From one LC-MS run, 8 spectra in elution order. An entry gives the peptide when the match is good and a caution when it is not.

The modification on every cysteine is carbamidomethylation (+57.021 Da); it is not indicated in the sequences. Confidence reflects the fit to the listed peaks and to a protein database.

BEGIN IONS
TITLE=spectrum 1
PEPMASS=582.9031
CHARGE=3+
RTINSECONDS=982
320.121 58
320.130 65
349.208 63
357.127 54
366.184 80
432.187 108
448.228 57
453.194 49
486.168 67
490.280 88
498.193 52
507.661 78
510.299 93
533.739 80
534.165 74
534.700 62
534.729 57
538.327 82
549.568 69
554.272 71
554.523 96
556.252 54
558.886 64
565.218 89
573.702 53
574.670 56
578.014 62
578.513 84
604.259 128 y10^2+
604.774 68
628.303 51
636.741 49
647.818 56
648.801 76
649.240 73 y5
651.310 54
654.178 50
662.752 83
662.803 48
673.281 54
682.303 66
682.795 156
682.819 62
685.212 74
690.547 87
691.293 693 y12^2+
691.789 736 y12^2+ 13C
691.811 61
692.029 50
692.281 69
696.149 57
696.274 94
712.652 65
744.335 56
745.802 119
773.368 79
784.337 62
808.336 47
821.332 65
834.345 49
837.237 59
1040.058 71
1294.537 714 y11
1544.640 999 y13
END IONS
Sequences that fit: {"DSYSSSRSDLY(+79.97)SSGR": "75%", "DSYSSSRSDLYS(+79.97)SGR": "10%", "DSYSSSRSDLYSS(+79.97)GR": "5%"}
These differ only in where the modification sits.
Protein: RNA-binding motif protein, X chromosome (RBMX, P38159)
Residues: 325-339

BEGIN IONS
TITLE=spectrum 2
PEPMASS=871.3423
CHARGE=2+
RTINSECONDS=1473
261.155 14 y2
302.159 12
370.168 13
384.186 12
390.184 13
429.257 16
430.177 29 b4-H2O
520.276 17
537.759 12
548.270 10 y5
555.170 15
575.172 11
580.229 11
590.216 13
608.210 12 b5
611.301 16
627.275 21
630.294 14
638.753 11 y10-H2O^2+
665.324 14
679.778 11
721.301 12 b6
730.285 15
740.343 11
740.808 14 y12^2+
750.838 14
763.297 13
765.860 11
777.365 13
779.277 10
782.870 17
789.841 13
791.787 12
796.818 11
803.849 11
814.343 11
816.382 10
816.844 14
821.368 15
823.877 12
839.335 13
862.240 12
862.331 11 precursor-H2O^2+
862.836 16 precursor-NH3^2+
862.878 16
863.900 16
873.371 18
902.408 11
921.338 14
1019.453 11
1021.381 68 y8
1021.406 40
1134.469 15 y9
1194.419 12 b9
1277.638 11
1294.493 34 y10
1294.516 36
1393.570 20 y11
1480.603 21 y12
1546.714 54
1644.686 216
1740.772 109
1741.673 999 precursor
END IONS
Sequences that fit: {"TCSVCITEY(+79.97)TEGNK": "85%", "something unlisted": "15%"}
Formula: C67H109N18O30PS2
Theoretical neutral mass: 1740.6736 Da
Protein: E3 ubiquitin-protein ligase RLIM (RLIM, Q9NVW2)
Residues: 569-582

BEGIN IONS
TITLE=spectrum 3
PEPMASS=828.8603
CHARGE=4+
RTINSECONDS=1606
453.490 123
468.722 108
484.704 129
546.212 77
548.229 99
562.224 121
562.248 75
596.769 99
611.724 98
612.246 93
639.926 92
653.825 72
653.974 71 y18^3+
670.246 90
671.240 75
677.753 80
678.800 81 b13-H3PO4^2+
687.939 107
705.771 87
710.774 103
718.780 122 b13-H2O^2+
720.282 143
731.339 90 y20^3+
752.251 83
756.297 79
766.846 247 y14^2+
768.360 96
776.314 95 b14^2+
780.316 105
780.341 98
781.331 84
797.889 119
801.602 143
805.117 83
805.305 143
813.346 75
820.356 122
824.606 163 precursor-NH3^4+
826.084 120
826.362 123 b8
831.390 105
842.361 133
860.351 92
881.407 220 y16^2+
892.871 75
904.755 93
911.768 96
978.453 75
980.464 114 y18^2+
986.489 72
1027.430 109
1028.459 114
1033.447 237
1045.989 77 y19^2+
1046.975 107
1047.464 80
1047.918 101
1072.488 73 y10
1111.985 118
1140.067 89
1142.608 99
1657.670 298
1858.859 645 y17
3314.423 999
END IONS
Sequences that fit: {"TNSDSALHQS(+79.97)TMTPTQPESFSSGSQDVHQK": "25%", "T(+79.97)NSDSALHQSTMTPTQPESFSSGSQDVHQK": "20%", "TNS(+79.97)DSALHQSTMTPTQPESFSSGSQDVHQK": "15%", "TNSDS(+79.97)ALHQSTMTPTQPESFSSGSQDVHQK": "15%", "something unlisted": "25%"}
These differ only in where the modification sits.

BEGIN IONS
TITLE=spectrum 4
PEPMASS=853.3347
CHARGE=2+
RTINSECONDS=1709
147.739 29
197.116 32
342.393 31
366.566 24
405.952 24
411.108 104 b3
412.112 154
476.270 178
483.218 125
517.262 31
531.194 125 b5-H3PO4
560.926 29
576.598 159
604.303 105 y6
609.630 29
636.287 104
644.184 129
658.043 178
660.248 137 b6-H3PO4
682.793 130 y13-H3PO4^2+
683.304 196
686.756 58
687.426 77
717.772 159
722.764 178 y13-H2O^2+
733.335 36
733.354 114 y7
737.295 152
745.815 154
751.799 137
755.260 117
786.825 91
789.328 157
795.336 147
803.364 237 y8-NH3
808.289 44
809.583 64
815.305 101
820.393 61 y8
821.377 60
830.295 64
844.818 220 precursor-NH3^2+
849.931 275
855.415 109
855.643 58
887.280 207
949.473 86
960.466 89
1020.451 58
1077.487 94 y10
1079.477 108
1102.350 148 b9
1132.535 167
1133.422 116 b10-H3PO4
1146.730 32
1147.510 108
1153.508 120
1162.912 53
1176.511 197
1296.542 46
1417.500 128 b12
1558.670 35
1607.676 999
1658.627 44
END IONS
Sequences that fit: {"GWS(+79.97)MSEQSEESVGGR": "80%", "GWSMS(+79.97)EQSEESVGGR": "20%"}
These differ only in where the modification sits.
Protein: LIM domain and actin-binding protein 1 (LIMA1, Q9UHB6)
Residues: 615-629

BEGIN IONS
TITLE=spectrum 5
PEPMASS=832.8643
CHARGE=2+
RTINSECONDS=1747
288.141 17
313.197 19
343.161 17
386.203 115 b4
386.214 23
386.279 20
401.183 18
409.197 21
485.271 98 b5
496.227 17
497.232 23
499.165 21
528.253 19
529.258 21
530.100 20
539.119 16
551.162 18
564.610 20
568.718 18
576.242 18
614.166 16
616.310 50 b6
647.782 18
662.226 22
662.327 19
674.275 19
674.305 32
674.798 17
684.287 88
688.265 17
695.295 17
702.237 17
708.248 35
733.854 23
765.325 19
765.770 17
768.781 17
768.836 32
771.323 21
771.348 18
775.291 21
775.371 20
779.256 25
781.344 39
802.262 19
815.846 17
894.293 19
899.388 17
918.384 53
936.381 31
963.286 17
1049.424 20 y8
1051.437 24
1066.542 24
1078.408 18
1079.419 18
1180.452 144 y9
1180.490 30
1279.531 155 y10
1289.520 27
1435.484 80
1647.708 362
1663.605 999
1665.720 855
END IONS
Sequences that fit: {"ATNVVMNY(+79.97)SEIESK": "40%", "ATNVVMNYS(+79.97)EIESK": "10%", "ATNVVMNYSEIES(+79.97)K": "10%", "something unlisted": "40%"}
These differ only in where the modification sits.

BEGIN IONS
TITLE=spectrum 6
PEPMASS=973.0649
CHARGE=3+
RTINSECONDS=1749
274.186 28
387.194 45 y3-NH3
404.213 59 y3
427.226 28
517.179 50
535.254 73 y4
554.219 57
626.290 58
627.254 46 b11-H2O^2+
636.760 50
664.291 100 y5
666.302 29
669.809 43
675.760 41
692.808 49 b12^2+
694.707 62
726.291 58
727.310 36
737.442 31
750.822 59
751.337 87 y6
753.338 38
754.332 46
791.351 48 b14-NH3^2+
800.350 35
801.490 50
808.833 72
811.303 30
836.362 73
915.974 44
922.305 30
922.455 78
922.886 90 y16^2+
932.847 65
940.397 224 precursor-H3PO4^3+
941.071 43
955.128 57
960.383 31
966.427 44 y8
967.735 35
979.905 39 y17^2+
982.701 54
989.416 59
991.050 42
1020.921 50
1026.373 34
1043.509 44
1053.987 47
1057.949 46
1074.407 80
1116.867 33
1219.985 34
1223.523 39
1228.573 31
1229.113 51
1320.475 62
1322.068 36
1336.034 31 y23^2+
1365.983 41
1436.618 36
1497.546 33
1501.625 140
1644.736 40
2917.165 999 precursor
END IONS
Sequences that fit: {"FVENGCHDNPTLDVAS(+79.97)DSQSEMQEK": "55%", "FVENGCHDNPT(+79.97)LDVASDSQSEMQEK": "30%"}
These differ only in where the modification sits.
Protein: Podocalyxin-like protein 2 (PODXL2, Q9NZ53)
Residues: 543-567

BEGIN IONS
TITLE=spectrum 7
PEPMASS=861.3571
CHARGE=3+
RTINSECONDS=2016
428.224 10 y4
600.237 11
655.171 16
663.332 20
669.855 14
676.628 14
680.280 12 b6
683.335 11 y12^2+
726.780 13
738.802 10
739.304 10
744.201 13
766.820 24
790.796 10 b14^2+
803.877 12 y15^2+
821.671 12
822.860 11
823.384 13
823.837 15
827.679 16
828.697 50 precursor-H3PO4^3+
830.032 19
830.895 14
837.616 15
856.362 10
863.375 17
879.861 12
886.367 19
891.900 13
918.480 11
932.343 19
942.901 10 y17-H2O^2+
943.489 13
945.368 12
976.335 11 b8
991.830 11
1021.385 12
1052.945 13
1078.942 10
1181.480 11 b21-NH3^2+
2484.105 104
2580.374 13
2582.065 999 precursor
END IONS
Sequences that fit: {"VNS(+79.97)NGKES(+79.97)PGSSEFFQEAVSHGK": "45%", "VNSNGKES(+79.97)PGS(+79.97)SEFFQEAVSHGK": "10%", "something unlisted": "45%"}
These differ only in where the modification sits.

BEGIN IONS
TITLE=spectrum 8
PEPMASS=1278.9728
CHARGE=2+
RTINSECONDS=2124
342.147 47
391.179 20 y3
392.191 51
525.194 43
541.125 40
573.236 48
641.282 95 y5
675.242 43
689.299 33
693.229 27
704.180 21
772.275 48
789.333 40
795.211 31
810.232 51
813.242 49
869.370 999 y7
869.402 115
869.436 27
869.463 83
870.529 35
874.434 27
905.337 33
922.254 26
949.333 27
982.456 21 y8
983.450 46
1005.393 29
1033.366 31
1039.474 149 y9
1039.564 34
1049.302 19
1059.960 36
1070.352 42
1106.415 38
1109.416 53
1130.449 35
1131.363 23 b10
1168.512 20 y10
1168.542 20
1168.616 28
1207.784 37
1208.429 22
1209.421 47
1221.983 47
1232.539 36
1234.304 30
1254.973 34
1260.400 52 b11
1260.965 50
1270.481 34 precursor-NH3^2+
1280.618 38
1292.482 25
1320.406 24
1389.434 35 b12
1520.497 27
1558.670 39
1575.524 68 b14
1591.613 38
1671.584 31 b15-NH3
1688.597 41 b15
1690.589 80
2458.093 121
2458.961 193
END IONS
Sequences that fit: {"(-17.03)-QASASY(+79.97)DSEEEEEGLPMSYDEK": "50%", "(-17.03)-QASAS(+79.97)YDSEEEEEGLPMSYDEK": "25%", "(-17.03)-QASASYDS(+79.97)EEEEEGLPMSYDEK": "10%", "(-17.03)-QAS(+79.97)ASYDSEEEEEGLPMSYDEK": "5%"}
These differ only in where the modification sits.
Protein: Bromodomain-containing protein 3 (BRD3, Q15059)
Residues: 556-577

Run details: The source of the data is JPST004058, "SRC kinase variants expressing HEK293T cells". The sample under study is from Homo sapiens. The sample: strain: HEK293T; material: cell lysate; extract: TiO2 phosphopeptide enrichment. The protease here was trypsin.